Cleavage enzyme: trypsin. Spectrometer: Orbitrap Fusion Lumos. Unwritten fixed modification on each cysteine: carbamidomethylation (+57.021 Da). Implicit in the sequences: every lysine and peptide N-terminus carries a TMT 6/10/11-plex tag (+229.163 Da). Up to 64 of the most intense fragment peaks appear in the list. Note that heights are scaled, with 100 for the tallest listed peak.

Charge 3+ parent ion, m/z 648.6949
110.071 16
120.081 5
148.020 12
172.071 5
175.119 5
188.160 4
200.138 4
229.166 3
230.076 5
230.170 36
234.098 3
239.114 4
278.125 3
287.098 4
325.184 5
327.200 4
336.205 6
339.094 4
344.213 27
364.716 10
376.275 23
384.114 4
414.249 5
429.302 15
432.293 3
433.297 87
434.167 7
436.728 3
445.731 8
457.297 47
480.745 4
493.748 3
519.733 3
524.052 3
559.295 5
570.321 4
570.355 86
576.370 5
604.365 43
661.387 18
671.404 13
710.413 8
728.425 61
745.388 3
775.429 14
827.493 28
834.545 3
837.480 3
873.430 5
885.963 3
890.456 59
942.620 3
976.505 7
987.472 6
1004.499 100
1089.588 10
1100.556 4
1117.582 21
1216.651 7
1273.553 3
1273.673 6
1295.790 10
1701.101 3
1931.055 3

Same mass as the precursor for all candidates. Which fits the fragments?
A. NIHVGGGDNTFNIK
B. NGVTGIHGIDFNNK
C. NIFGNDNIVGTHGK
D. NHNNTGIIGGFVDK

Pick C, NIFGNDNIVGTHGK.

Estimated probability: 0.99
Annotation:
110.071 → imm H
120.081 → imm F
172.071 → GN internal
230.076 → ND internal
230.170 → whole tag
239.114 → TH internal
287.098 → GND internal
327.200 → y4-H2O++
336.205 → y4++
344.213 → b1
364.716 → y5++
376.275 → y1
414.249 → y6++
429.302 → a2
433.297 → y2
434.167 → FGND internal
457.297 → b2
570.355 → y3
576.370 → a3
604.365 → b3
661.387 → b4
671.404 → y4
710.413 → y5-H2O
728.425 → y5
775.429 → b5
827.493 → y6
873.430 → b6-NH3
890.456 → b6
976.505 → a7
987.472 → b7-NH3
1004.499 → b7
1089.588 → a8
1100.556 → b8-NH3
1117.582 → b8
1216.651 → b9
1273.673 → b10